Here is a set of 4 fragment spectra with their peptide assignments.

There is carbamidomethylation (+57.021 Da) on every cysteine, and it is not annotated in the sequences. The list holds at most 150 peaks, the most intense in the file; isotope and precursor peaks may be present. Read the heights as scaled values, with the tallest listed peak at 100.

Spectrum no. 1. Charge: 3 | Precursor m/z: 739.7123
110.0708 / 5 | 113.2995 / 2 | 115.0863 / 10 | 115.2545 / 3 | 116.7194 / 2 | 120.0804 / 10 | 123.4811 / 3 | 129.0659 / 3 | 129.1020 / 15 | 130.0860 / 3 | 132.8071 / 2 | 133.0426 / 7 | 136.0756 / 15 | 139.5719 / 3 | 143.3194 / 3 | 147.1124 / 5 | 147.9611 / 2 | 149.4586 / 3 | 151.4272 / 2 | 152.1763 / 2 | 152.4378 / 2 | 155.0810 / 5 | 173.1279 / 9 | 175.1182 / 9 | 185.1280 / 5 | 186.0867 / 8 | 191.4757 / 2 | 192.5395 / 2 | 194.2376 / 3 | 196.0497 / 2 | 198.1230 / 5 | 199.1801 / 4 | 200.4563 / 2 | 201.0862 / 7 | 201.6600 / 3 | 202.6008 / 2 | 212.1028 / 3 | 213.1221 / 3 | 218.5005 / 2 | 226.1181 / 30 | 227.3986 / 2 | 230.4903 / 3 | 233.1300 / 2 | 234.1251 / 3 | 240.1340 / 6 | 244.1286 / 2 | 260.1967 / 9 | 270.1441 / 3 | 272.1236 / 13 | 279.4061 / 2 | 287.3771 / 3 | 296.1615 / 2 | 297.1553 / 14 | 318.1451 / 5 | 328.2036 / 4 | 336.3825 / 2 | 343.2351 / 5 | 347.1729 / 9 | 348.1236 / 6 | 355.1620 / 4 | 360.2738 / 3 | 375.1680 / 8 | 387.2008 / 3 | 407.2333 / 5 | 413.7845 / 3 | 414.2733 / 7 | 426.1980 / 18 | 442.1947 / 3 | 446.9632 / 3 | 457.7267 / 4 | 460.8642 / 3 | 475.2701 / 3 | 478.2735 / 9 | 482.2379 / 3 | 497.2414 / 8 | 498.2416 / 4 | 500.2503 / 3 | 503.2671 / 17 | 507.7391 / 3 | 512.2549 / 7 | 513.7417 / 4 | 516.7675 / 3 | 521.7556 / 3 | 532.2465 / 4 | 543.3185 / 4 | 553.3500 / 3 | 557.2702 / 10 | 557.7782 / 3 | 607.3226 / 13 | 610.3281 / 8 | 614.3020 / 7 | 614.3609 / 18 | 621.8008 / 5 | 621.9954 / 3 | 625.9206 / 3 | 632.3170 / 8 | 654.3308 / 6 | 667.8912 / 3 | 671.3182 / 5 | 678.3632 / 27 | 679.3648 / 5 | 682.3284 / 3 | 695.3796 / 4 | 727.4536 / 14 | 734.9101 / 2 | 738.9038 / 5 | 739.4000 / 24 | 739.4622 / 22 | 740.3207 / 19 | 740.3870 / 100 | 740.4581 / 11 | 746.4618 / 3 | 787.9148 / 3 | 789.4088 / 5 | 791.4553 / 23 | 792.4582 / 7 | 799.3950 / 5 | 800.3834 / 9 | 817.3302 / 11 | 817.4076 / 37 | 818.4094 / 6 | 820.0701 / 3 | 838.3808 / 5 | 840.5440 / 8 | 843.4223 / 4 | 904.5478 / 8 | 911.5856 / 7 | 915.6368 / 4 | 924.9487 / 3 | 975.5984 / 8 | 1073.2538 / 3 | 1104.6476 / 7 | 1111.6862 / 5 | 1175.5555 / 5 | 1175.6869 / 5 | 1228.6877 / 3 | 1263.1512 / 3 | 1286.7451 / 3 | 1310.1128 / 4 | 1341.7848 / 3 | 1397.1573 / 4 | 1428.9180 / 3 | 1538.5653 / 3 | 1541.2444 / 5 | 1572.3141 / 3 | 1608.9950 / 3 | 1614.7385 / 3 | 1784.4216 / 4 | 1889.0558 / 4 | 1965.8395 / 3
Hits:
1. GQEKGPGYPQAEALLAEAM(+15.99)LK (prob. 99%)
Modifications: oxidation on M19 | Intensity explained: 21%
Fragment assignments: y_1-H2O (129.1020); y_1-NH3 (130.0860); imm. Y (136.0756); y_1 (147.1124); b_2 (186.0867); y_2 (260.1967); y_3-CH4SO (343.2351); y_3 (407.2333); y_4-CH4SO (414.2733); b_4-NH3 (426.1980); b_9++ (457.7267); y_4 (478.2735); b_5-H2O (482.2379); b_5 (500.2503); b_10++ (521.7556); y_5-CH4SO (543.3185); b_11++ (557.2702); y_5 (607.3226); b_12++ (621.8008); b_7 (654.3308); y_6 (678.3632); y_6 isotope (679.3648); y_7 (791.4553); y_7 isotope (792.4582); b_8-H2O (799.3950)

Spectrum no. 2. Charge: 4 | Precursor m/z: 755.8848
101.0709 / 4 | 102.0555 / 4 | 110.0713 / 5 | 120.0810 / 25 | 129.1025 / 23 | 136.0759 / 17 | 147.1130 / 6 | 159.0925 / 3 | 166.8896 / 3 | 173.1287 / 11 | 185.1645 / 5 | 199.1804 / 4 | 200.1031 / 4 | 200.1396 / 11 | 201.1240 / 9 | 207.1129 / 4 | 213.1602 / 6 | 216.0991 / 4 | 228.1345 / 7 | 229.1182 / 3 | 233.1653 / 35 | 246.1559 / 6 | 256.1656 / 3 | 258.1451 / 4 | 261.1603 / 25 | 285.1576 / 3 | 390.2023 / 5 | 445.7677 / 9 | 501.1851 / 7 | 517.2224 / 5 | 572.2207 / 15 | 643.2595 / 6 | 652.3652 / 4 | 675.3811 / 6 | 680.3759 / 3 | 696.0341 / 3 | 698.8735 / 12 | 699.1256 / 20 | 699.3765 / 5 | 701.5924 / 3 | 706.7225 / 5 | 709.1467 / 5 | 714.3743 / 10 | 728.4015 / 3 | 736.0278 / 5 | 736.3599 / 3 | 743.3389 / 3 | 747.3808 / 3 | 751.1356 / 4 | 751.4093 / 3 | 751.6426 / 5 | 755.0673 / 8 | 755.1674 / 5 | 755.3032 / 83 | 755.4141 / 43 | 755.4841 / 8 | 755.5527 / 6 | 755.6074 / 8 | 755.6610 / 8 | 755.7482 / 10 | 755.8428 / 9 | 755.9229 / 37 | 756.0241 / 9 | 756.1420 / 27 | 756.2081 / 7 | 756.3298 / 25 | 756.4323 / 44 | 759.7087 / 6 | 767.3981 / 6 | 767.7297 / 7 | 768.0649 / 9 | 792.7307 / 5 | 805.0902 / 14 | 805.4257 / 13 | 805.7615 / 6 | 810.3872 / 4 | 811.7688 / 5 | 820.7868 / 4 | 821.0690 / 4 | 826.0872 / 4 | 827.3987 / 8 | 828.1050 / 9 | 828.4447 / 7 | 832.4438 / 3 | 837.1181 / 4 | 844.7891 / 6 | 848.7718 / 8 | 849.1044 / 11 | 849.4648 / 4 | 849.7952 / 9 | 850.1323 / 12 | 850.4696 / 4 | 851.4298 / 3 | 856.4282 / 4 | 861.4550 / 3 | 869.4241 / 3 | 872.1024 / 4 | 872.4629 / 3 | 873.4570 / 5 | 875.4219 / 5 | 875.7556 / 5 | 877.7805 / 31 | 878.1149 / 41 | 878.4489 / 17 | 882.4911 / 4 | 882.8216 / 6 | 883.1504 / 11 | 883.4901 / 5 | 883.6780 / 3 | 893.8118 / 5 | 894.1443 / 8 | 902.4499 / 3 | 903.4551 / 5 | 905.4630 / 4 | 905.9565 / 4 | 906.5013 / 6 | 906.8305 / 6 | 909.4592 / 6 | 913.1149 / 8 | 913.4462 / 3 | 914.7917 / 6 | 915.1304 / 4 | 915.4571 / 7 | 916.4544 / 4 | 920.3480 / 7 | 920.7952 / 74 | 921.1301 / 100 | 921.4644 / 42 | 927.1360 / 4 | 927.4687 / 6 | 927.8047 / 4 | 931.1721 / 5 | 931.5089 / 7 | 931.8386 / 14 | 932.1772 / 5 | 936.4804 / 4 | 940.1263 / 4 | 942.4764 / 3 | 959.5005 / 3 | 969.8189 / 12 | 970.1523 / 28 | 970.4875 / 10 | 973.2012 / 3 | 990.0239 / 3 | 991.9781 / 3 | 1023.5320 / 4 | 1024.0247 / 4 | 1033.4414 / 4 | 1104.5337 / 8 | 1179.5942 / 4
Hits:
1. LFESMLSECRDAIQVVREELKPDQK (prob. 90%)
Modifications: only the fixed ones | Intensity explained: 37%
Fragment assignments: imm. Q (101.0709); imm. E (102.0555); imm. F (120.0810); y_1-H2O (129.1025); y_1 (147.1130); a_2 (233.1653); y_2-NH3 (258.1451); b_2 (261.1603); b_3 (390.2023); y_19+++ (767.3981); y_19+++ isotope (767.7297); y_19+++ 2nd isotope (768.0649); y_20+++ (805.0902); y_20+++ isotope (805.4257); y_20+++ 2nd isotope (805.7615); y_21+++ (848.7718); y_21+++ isotope (849.1044); b_22+++ (877.7805); b_22+++ isotope (878.1149); b_22+++ 2nd isotope (878.4489); y_23+++ (920.7952); y_23+++ isotope (921.1301); y_23+++ 2nd isotope (921.4644); y_24+++ (969.8189); y_24+++ isotope (970.1523); y_24+++ 2nd isotope (970.4875)

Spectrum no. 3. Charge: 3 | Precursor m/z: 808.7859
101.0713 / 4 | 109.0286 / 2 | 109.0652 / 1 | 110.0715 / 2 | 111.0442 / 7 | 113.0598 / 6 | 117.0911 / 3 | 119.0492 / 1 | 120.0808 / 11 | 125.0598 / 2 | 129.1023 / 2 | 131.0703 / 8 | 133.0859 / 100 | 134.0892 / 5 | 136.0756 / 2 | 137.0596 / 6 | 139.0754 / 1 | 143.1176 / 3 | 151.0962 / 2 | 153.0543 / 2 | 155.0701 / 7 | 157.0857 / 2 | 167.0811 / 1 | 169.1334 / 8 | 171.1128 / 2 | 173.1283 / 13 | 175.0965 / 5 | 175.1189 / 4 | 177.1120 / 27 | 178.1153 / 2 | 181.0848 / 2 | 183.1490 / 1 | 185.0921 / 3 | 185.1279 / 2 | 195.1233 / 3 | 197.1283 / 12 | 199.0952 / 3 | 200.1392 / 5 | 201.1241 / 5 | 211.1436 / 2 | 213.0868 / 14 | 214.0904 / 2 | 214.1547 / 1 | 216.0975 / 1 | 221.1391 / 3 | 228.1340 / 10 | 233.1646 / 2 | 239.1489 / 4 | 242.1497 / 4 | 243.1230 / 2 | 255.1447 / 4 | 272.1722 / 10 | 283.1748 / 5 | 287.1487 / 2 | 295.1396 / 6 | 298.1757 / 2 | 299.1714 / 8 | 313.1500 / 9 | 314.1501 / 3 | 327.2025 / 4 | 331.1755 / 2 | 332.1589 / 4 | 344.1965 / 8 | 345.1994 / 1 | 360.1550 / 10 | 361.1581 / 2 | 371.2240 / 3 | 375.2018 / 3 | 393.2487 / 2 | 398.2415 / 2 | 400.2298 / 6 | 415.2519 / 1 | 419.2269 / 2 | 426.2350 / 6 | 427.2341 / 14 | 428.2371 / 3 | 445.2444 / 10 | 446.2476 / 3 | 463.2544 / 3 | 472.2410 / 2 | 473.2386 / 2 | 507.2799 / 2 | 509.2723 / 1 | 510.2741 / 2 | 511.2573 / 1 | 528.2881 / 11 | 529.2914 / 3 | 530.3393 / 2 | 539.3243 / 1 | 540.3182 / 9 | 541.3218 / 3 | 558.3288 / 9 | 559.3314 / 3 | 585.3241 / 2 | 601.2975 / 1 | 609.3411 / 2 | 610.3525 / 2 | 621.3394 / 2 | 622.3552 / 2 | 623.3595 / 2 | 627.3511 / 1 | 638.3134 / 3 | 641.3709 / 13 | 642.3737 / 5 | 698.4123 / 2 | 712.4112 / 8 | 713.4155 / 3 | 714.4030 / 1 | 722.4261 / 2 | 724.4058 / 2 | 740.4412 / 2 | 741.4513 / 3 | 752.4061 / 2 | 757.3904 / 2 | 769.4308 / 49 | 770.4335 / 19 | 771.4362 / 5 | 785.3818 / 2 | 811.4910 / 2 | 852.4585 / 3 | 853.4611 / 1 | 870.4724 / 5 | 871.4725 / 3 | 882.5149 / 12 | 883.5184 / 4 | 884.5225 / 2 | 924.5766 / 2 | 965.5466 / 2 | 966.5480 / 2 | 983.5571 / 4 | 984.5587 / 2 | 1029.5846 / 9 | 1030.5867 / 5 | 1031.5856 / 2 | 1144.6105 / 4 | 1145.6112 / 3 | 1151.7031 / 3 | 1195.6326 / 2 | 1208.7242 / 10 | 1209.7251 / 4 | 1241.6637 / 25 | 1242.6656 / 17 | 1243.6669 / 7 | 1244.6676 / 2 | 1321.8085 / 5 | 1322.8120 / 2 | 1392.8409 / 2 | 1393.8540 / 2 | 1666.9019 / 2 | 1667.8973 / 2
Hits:
1. TVPVFTLPSQLPDFLGALQQPR (prob. 95%)
Modifications: none | Intensity explained: 45%
Fragment assignments: imm. Q (101.0713); imm. F (120.0808); a_2 (173.1283); y_1 (175.1189); b_2 (201.1241); int(LGA) (242.1497); y_2-NH3 (255.1447); y_2 (272.1722); int(PSQ-H2O) (295.1396); b_3 (298.1757); int(PSQ) (313.1500); int(PSQ) isotope (314.1501); int(PVF) (344.1965); int(PVF) isotope (345.1994); int(PDF) (360.1550); int(PDF) isotope (361.1581); y_3 (400.2298); int(LPSQ) (426.2350); int(PVFT) (445.2444); int(PVFT) isotope (446.2476); int(LPDF) (473.2386); y_4-H2O (510.2741); y_4-NH3 (511.2573); y_4 (528.2881); y_4 isotope (529.2914); int(PVFTL) (558.3288); int(PVFTL) isotope (559.3314); int(PDFLGA) (601.2975); y_11++ (621.3394); b_6-H2O (627.3511); int(PSQLPD) (638.3134); y_5 (641.3709); y_5 isotope (642.3737); y_6 (712.4112); y_6 isotope (713.4155); b_7-H2O (740.4412); y_7-NH3 (752.4061); y_7 (769.4308); y_7 isotope (770.4335); y_7 2nd isotope (771.4362); y_8 (882.5149); y_8 isotope (883.5184); y_8 2nd isotope (884.5225); y_9 (1029.5846); y_9 isotope (1030.5867); y_9 2nd isotope (1031.5856); y_10 (1144.6105); y_10 isotope (1145.6112); y_11 (1241.6637); y_11 isotope (1242.6656); y_11 2nd isotope (1243.6669); y_11 3rd isotope (1244.6676); y_15 (1666.9019); y_15 isotope (1667.8973)

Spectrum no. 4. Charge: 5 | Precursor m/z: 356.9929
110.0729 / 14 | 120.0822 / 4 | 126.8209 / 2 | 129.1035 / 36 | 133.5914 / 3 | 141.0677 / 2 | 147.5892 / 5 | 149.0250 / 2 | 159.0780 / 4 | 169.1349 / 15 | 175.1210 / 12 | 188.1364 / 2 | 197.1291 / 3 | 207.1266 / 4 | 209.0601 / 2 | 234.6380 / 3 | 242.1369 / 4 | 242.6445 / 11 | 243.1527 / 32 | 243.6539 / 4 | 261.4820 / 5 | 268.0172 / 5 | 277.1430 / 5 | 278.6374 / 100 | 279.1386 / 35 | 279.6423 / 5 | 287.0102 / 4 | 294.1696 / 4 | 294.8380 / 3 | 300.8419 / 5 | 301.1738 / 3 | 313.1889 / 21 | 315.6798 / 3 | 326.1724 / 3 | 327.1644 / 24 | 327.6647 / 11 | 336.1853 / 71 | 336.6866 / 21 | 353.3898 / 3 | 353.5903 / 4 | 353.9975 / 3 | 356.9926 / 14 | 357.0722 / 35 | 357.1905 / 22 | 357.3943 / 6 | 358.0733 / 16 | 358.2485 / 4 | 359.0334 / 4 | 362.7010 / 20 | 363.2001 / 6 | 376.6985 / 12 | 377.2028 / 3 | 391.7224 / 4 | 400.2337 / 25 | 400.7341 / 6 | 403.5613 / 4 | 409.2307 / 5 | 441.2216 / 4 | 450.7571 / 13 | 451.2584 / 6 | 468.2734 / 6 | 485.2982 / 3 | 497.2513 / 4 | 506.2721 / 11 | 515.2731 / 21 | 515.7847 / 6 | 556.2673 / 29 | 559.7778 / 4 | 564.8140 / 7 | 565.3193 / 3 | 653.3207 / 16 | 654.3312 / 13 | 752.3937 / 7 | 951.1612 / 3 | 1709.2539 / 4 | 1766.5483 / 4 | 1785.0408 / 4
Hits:
1. HRFDPVETKGEGPRR (prob. 99%)
Modifications: none | Intensity explained: 68%
Fragment assignments: imm. H (110.0729); imm. F (120.0822); b_2++ (147.5892); int(PV-CO) (169.1349); y_1 (175.1210); int(PV) (197.1291); y_4-NH3++ (234.6380); y_4++ (243.1527); y_4++ isotope (243.6539); b_2-NH3 (277.1430); b_4++ (278.6374); b_4++ isotope (279.1386); b_4++ 2nd isotope (279.6423); b_2 (294.1696); y_8+++ (300.8419); y_8+++ isotope (301.1738); int(PVE) (326.1724); b_5++ (327.1644); b_5++ isotope (327.6647); y_6++ (336.1853); y_6++ isotope (336.6866); parent-H2O^5 (353.3898); parent-NH3^5 (353.5903); parent^5 (356.9926); parent^5 isotope (357.1905); parent^5 2nd isotope (357.3943); b_6++ (376.6985); b_6++ isotope (377.2028); y_7-NH3++ (391.7224); y_7++ (400.2337); y_7++ isotope (400.7341); y_11+++ (409.2307); b_7++ (441.2216); y_8++ (450.7571); y_8++ isotope (451.2584); y_4-NH3 (468.2734); y_4 (485.2982); y_9-H2O++ (506.2721); b_4 (556.2673); y_10++ (564.8140); y_10++ isotope (565.3193); b_5 (653.3207); b_6 (752.3937)

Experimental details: The sample under study is from Homo sapiens. The proteins had been digested by trypsin. Tandem mass spectra were obtained by HCD.